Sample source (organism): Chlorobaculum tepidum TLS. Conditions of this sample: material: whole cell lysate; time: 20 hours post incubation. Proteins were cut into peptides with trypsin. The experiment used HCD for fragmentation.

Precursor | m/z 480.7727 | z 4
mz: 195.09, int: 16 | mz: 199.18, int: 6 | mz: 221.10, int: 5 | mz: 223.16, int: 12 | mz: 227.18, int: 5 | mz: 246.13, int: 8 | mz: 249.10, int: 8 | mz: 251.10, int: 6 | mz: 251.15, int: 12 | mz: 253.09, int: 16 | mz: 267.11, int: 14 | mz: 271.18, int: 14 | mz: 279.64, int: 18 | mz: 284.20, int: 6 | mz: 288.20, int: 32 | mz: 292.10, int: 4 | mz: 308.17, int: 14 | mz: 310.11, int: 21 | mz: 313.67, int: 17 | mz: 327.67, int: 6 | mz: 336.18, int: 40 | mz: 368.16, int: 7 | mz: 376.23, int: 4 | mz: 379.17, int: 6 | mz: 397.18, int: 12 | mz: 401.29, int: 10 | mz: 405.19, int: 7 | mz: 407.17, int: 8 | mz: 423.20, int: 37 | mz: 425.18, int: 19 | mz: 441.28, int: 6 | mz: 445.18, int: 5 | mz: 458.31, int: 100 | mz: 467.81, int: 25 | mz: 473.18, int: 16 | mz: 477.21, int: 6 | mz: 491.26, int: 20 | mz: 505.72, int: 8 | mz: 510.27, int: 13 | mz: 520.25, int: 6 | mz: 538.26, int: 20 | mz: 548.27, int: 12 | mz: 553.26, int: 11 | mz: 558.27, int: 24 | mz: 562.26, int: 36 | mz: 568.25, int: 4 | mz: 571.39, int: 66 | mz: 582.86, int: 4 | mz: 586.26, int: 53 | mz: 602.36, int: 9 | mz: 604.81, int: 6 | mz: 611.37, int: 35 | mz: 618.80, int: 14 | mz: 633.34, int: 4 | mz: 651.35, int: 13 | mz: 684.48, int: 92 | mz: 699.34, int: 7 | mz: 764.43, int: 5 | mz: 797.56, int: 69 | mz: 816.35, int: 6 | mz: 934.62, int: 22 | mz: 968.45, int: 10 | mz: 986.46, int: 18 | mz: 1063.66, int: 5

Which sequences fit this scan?
LGHDYIGTEHLLLGLIR
Posterior probability: 0.99
Runners-up: none close

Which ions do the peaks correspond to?
458.31	y4
684.48	y6
797.56	y7
571.39	y5
586.26	b5
423.20	b4
562.26	b10^2+
611.37	y11^2+
288.20	y2
467.81	y8^2+
558.27	a5
934.62	y8
310.11	internal GHD
425.18	internal GTEH
986.46	b9
253.09	internal HD
195.09	internal GH
473.18	internal GHDY
271.18	y2-NH3
267.11	internal EH
308.17	b3
618.80	b11^2+
251.15	internal HL
223.16	internal HL-CO
553.26	b10-H2O^2+
401.29	y3
968.45	b9-H2O
602.36	y11-H2O^2+
249.10	internal EH-H2O
368.16	internal TEH
699.34	b6
405.19	b4-H2O
199.18	internal LL-CO
284.20	internal LLG
441.28	y4-NH3
1063.66	y9
227.18	internal LL
568.25	b5-H2O
582.86	y10^2+

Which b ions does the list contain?
b3, b4, b5, b6, b9, b10 and b11.

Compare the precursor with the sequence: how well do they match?
The theoretical m/z is 480.7730, which gives an error of -0.6 ppm.

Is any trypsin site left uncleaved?
Missed cleavages: none.